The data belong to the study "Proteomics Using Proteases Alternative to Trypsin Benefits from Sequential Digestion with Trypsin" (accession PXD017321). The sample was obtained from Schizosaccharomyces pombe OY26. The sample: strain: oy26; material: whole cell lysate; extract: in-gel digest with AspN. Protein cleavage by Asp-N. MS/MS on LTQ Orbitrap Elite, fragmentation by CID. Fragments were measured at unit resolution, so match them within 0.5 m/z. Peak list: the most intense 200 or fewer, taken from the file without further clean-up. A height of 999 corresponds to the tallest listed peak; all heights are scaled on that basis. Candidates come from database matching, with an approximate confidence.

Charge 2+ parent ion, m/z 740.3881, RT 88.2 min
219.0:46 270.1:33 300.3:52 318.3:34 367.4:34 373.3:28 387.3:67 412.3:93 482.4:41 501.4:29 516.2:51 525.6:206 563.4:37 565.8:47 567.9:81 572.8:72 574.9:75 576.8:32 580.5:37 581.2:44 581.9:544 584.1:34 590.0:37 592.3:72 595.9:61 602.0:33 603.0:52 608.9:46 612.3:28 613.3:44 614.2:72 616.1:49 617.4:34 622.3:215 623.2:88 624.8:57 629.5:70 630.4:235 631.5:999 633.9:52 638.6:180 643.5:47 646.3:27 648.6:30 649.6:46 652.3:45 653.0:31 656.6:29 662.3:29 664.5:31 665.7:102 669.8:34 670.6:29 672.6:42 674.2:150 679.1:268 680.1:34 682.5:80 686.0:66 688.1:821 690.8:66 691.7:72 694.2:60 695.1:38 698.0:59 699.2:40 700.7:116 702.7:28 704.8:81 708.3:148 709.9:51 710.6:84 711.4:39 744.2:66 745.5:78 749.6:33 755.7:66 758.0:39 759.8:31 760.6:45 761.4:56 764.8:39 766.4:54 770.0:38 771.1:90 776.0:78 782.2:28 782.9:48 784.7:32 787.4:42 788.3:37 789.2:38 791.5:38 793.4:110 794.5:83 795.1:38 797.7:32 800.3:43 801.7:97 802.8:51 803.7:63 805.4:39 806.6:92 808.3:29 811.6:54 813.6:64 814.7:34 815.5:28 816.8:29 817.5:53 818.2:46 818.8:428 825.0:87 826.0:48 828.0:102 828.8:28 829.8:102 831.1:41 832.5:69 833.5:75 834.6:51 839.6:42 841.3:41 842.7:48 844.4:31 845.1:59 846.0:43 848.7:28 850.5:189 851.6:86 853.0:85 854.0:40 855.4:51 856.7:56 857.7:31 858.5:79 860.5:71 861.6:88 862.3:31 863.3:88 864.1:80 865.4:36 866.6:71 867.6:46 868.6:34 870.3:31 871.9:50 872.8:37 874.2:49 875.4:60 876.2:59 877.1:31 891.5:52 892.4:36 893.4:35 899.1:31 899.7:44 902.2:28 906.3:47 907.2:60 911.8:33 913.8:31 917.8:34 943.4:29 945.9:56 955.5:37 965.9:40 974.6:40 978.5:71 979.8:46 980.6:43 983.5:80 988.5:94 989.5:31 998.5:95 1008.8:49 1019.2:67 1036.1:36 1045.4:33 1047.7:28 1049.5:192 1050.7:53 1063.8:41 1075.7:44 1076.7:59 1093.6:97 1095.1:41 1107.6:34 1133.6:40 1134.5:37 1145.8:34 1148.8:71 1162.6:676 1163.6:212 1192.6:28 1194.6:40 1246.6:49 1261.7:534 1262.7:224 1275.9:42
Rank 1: DTAVNEGYKAIVLS
Match confidence: confident
Other possibilities: none
Molecular formula: C65H106N16O23
Precursor error: -0.0 ppm
Explained intensity: 33%
Order not shown by the fragments: D1-V4, N5-E6
Fragment annotation: 318.3 y3+, 387.3 b4+, 581.9 b11++, 612.3 b6-H2O+, 630.4 y6+, 631.5 b12++, 688.1 b13++, 793.4 y7+, 850.5 y8+, 851.6 y8+ iso1, 978.5 b9+, 1049.5 b10+, 1050.7 b10+ iso1, 1093.6 y10+, 1162.6 b11+, 1163.6 b11+ iso1, 1261.7 b12+, 1262.7 b12+ iso1